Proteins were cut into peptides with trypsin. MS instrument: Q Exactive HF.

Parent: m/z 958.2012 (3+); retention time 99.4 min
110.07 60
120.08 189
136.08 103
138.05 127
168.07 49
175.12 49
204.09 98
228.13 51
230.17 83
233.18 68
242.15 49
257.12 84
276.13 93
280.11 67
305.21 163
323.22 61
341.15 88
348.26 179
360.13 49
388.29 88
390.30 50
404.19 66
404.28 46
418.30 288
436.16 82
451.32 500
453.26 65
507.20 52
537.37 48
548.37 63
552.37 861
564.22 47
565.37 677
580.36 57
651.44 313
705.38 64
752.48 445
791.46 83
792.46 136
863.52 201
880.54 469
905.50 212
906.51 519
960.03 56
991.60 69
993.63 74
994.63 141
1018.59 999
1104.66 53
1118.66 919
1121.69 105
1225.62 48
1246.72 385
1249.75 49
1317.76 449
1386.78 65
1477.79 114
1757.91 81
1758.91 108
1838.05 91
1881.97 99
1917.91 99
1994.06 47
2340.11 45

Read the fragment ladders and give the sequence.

Neutral mass 2871.582 Da (precursor m/z 958.2012, 3+).

The y series goes from the C-terminus, and its starting value is water plus a proton (19.018):
y1 451.32: +432.30 = K(+304.21)
y2 552.37: +101.05 = T
y3 651.44: +99.07 = V
y4 752.48: +101.04 = T
y5 880.54: +128.06 = Q
y6 993.63: +113.09 = L/I
y7 1121.69: +128.06 = Q
y8 1249.75: +128.06 = Q
From: last y ion; to: whole peptide (MH+); difference: 1622.84 = an open gap

Series: b; read from: N-terminus; start: a proton (1.007):
b1 418.30: +417.29 = L/I with the terminal +304.21
b2 565.37: +147.07 = F
b4 791.46: +226.09 = a mass that would fit E + P
b5 905.50: +114.04 = N
b6 1018.59: +113.09 = L/I

Joining the ladders at b 1018.59 and y 1249.75: 605.26 = an open gap

Result: (tmtpro)-LF[226.09]NL[605.26]QQLQTVTK(tmtpro), incomplete where a mass is shown. L = Leu or Ile.

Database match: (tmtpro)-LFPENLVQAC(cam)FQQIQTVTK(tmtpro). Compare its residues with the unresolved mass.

226.09 Da is PE, whose residues add up to 226.095.
605.26 Da is VQAC(cam)F, whose residues add up to 605.263.
Calculated mass 2871.581 Da; observed 2871.582 Da.

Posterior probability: 0.99
Fragment matches: 451.32 -> y1, 552.37 -> y2, 651.44 -> y3, 752.48 -> y4, 880.54 -> y5, 993.63 -> y6, 1121.69 -> y7, 1249.75 -> y8, 418.30 -> b1, 565.37 -> b2, 791.46 -> b4, 905.50 -> b5, 1018.59 -> b6, 863.52 -> y5-NH3, 1104.66 -> y7-NH3, 390.30 -> a1, 537.37 -> a2, 228.13 -> int(NL), 242.15 -> int(QI), 257.12 -> int(QQ), 276.13 -> int(FQ), 341.15 -> int(PEN), 360.13 -> int(QAC(cam)), 404.19 -> int(FQQ), 436.16 -> int(C(cam)FQ), 507.20 -> int(QAC(cam)F), 564.22 -> int(C(cam)FQQ), 120.08 -> imm F, 305.21 -> cleaved tag